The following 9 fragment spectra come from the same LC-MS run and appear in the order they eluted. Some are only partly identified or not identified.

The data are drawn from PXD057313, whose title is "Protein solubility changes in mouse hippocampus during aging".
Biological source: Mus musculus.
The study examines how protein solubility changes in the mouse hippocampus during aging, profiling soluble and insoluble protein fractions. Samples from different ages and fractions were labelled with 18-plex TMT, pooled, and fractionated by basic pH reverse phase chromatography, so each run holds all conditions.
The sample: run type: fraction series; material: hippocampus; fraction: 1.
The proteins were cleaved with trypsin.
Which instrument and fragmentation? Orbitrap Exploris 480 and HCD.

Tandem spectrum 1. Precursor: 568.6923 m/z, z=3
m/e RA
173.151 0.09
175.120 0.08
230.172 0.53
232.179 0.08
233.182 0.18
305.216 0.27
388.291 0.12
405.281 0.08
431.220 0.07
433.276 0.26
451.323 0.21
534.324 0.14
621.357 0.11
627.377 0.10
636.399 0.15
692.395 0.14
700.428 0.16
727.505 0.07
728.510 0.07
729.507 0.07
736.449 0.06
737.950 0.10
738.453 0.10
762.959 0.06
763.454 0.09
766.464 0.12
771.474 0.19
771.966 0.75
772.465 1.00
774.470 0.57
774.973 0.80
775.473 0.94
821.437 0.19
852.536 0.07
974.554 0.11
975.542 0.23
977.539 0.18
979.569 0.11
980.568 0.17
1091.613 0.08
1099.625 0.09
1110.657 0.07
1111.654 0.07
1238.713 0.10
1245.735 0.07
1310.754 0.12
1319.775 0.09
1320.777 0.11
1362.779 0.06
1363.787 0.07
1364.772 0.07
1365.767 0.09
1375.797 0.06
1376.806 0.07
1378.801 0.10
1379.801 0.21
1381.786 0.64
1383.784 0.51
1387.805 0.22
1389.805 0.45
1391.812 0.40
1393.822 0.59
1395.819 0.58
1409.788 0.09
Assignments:
451.323	y(1) +K[TMTpro]
636.399	y(6)++
433.276	b(1) +[TMTpro]-Q
534.324	b(2) +T
621.357	b(3) +S
692.395	b(4) +A
821.437	b(5) +E
627.377	b(6)++ +K[TMTpro]
405.281	a(1)
852.536	parent++
305.216	cleaved tag
Peptide call: [TMTpro]-QTSAEK[TMTpro]K[TMTpro] (fairly confident, 90%)
Elemental formula: C56[13C]21H133N13[15N]6O22; Calculated mass: 1703.0399 Da

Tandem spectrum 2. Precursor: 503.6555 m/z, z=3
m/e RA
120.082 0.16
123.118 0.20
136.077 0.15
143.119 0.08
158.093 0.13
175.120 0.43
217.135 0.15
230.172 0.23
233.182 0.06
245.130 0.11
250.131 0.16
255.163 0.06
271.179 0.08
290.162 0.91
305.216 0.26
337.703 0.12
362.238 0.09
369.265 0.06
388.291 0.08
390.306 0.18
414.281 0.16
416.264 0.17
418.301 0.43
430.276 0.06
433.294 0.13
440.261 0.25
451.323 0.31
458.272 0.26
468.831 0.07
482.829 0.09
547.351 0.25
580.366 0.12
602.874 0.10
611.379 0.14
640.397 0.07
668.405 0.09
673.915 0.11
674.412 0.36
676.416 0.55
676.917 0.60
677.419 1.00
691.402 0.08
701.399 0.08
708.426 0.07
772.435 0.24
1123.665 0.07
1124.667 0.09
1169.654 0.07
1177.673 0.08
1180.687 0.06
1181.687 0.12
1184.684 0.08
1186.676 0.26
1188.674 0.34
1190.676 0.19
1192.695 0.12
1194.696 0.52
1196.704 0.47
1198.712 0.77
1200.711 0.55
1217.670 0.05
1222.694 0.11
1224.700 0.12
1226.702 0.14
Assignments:
175.120	y(1) +R
416.264	y(3) +QL
701.399	y(6) +GVE
772.435	y(7) +A
369.265	b(1)++ +[TMTpro]-K[TMTpro]
433.294	b(3)++ +AG
482.829	b(4)++ +V
547.351	b(5)++ +E
611.379	b(6)++ +Q
158.093	y(1)-NH3
271.179	y(2)-NH3
305.216	cleaved tag
Peptide call: [TMTpro]-K[TMTpro]AGVEQLR (fairly confident, 90%)
Elemental formula: C54[13C]14H119N15[15N]4O18; Calculated mass: 1507.9332 Da

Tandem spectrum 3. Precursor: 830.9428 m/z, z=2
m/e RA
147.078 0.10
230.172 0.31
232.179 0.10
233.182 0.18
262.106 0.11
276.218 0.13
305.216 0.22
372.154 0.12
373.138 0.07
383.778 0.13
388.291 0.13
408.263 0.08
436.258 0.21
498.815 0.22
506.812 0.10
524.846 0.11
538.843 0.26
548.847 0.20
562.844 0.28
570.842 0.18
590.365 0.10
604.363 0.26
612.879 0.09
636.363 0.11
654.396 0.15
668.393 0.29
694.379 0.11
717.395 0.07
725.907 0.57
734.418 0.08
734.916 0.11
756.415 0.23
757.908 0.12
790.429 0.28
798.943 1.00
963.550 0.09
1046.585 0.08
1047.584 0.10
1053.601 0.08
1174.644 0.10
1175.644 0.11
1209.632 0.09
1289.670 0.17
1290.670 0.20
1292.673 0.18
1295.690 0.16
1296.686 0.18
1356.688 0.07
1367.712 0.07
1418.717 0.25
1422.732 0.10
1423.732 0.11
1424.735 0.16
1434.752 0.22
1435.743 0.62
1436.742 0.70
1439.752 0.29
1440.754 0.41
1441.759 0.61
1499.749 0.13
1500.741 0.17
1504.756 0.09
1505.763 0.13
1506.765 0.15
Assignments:
147.078	y(1) +Q
262.106	y(2) +D
436.258	b(1) +[TMTpro]-M
562.844	b(4)++ +K[TMTpro]QQ
636.363	b(5)++ +M[Oxidation]
757.908	b(7)++ +QD
372.154	y(3)-H2O
373.138	y(3)-NH3
408.263	a(1)
798.943	parent-CH4SO++
305.216	cleaved tag
Peptide call: [TMTpro]-MK[TMTpro]QQM[Oxidation]QDQ (tentative, 60%) or [TMTpro]-M[Oxidation]K[TMTpro]QQMQDQ (doubtful, 30%)
The site of the modification is ambiguous.

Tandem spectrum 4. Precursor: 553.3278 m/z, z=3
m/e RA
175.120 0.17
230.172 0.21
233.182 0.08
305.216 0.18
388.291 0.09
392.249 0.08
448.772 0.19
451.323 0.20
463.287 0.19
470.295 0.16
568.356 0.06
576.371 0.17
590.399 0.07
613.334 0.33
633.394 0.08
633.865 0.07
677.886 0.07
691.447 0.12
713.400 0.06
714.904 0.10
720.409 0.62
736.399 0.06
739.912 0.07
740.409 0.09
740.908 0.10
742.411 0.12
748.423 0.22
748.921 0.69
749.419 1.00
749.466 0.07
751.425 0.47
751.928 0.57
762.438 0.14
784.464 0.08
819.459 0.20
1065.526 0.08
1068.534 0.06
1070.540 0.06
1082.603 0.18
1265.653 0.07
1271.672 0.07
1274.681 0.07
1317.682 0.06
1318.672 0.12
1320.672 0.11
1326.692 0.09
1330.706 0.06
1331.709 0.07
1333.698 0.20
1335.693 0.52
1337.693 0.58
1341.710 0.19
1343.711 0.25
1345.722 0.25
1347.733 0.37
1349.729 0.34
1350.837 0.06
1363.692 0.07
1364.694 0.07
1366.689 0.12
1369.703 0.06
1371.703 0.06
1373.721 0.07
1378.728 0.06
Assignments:
451.323	y(1) +K[TMTpro]
448.772	y(5)++
1082.603	y(7) +GE
633.865	y(9)++ +AI
392.249	b(1) +[TMTpro]-S
463.287	b(2) +A
576.371	b(3) +I
633.394	b(4) +G
762.438	b(5) +E
819.459	b(6) +G
590.399	y(2)-NH3
691.447	y(3)-NH3
305.216	cleaved tag
Peptide call: [TMTpro]-SAIGEGMTRK[TMTpro] (fairly confident, 90%)
Elemental formula: C58[13C]14H126N16[15N]4O21S; Calculated mass: 1656.9478 Da

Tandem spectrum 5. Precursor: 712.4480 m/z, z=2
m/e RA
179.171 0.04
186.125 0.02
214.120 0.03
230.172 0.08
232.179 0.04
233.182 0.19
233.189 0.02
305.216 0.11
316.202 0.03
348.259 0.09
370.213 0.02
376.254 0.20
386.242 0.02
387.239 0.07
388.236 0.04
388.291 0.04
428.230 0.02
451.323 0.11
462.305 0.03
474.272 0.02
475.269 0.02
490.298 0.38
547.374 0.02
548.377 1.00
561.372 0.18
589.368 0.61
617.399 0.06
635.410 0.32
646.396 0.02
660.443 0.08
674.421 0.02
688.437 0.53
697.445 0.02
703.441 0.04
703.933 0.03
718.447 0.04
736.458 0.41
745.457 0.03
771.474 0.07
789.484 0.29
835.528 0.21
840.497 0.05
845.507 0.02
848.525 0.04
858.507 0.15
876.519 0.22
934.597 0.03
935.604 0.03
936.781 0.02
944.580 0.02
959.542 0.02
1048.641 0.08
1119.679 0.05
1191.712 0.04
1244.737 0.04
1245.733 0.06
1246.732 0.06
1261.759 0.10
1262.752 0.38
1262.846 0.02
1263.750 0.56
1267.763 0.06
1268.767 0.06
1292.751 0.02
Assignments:
451.323	y(1) +K[TMTpro]
548.377	y(2) +P
635.410	y(3) +S
736.458	y(4) +T
835.528	y(5) +V
934.597	y(6) +V
1048.641	y(7) +N
376.254	b(1) +[TMTpro]-A
490.298	b(2) +N
589.368	b(3) +V
688.437	b(4) +V
789.484	b(5) +T
876.519	b(6) +S
617.399	y(3)-H2O
718.447	y(4)-H2O
771.474	b(5)-H2O
858.507	b(6)-H2O
348.259	a(1)
462.305	a(2)
561.372	a(3)
660.443	a(4)
848.525	a(6)
703.441	parent-H2O++
703.933	parent-NH3++
186.125	internal NV-CO
214.120	internal NV
305.216	cleaved tag
935.604	y(6) 13C
Peptide call: [TMTpro]-ANVVTSPK[TMTpro] (confident, 99%)
Elemental formula: C51[13C]14H112N12[15N]4O18; Calculated mass: 1422.8692 Da

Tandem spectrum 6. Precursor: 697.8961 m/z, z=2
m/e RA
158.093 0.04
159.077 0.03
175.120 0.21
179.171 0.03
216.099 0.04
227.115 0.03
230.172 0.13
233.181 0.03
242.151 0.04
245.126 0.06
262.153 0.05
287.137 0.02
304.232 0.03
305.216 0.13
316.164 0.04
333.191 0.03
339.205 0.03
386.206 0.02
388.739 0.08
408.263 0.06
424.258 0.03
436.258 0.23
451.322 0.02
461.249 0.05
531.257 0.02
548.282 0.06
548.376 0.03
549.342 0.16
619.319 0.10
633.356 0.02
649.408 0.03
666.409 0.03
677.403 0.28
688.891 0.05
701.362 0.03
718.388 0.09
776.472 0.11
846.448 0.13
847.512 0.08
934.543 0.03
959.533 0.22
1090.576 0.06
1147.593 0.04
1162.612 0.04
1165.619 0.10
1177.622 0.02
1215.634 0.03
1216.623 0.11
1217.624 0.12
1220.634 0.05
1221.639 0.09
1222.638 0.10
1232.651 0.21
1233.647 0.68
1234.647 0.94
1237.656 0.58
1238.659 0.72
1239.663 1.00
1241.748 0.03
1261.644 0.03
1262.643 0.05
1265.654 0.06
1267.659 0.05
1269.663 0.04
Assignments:
175.120	y(1) +R
262.153	y(2) +S
333.191	y(3) +A
461.249	y(4) +Q
548.282	y(5) +S
619.319	y(6) +A
718.388	y(7) +V
846.448	y(8) +Q
959.533	y(9) +L
436.258	b(1) +[TMTpro]-M
549.342	b(2) +L
677.403	b(3) +Q
776.472	b(4) +V
847.512	b(5) +A
934.543	b(6) +S
158.093	y(1)-NH3
245.126	y(2)-NH3
316.164	y(3)-NH3
531.257	y(5)-NH3
701.362	y(7)-NH3
408.263	a(1)
649.408	a(3)
688.891	parent-H2O++
287.137	internal ASQ
386.206	internal QVAS
305.216	cleaved tag
Peptide call: [TMTpro]-MLQVASQASR (confident, 99%)
Elemental formula: C52[13C]7H104N16[15N]2O18S; Calculated mass: 1393.7672 Da

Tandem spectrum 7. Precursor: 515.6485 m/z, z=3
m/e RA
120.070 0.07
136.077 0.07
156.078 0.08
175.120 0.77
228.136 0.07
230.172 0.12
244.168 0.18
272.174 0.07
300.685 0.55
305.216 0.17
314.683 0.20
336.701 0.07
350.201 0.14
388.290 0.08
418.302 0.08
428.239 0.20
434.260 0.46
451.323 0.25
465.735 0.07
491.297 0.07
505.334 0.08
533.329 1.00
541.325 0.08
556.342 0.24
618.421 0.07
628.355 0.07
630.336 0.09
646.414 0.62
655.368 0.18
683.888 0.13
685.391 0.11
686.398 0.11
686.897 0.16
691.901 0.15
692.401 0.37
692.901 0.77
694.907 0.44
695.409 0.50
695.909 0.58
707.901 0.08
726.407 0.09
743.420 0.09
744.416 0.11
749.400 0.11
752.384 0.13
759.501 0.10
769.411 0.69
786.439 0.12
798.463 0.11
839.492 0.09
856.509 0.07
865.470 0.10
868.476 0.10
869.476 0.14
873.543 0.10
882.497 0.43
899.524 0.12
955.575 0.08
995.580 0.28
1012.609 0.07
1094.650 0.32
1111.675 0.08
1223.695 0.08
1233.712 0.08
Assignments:
175.120	y(1) +R
336.701	y(5)++
786.439	y(6) +N
899.524	y(7) +I
1012.609	y(8) +L
1111.675	y(9) +V
556.342	y(9)++
434.260	b(1) +[TMTpro]-E
533.329	b(2) +V
646.414	b(3) +L
759.501	b(4) +I
873.543	b(5) +N
428.239	y(3)-NH3
541.325	y(4)-NH3
655.368	y(5)-NH3
769.411	y(6)-NH3
882.497	y(7)-NH3
995.580	y(8)-NH3
1094.650	y(9)-NH3
856.509	b(5)-NH3
505.334	a(2)
618.421	a(3)
228.136	internal IN
305.216	cleaved tag
Peptide call: [TMTpro]-EVLINNINRR (confident, 99%)
Elemental formula: C60[13C]7H118N20[15N]2O19; Calculated mass: 1543.9119 Da

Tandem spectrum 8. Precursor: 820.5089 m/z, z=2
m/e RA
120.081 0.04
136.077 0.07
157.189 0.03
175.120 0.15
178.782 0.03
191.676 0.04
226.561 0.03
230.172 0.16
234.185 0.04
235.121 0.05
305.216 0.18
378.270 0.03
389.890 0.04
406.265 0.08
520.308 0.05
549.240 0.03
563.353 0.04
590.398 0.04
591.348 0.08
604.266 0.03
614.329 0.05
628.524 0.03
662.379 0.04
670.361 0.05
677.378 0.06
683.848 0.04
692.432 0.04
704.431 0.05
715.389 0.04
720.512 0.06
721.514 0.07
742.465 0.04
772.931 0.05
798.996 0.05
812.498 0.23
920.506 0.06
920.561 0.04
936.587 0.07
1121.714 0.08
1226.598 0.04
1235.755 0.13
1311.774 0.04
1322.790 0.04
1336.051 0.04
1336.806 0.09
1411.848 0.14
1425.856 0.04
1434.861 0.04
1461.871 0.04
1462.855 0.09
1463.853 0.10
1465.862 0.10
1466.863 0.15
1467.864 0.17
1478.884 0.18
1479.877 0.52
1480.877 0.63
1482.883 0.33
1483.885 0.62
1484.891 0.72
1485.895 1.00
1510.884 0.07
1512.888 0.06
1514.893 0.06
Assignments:
175.120	y(1) +R
720.512	y(3) +IK[TMTpro]
936.587	y(5) +SE
406.265	b(1) +[TMTpro]-T
520.308	b(2) +N
591.348	b(3) +A
704.431	b(4) +I
920.506	b(6) +SE
590.398	y(2)-NH3
378.270	a(1)
563.353	a(3)
305.216	cleaved tag
Peptide call: [TMTpro]-TNAISEIK[TMTpro]R (fairly confident, 90%)
Elemental formula: C59[13C]14H128N16[15N]4O21; Calculated mass: 1638.9914 Da

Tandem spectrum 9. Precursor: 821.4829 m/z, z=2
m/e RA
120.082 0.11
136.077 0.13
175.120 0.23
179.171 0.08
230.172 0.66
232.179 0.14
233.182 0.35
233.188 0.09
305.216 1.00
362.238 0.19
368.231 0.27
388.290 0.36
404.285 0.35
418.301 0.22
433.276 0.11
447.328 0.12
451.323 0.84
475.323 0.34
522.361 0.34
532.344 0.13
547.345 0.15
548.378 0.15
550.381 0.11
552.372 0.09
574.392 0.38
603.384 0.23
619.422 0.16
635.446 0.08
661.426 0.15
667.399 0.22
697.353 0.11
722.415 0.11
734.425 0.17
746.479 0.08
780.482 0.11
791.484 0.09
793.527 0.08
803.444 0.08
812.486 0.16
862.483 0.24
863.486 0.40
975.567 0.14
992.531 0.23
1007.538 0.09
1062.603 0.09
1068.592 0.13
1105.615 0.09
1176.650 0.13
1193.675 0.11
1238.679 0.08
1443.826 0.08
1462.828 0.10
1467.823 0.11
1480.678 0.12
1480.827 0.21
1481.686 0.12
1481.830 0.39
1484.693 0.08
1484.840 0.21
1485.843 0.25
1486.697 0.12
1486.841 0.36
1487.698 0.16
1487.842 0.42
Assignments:
451.323	y(1) +K[TMTpro]
667.399	y(3) +SE
780.482	y(4) +I
1238.679	y(8)
404.285	b(1) +[TMTpro]-V
532.344	b(2) +Q
603.384	b(3) +A
734.425	b(4) +M
862.483	b(5) +Q
975.567	b(6) +I
1062.603	b(7) +S
812.486	parent-H2O++
305.216	cleaved tag
Peptide call: [TMTpro]-VQAMQISEK[TMTpro] (confident, 99%)
Elemental formula: C59[13C]14H126N14[15N]4O21S; Calculated mass: 1640.9417 Da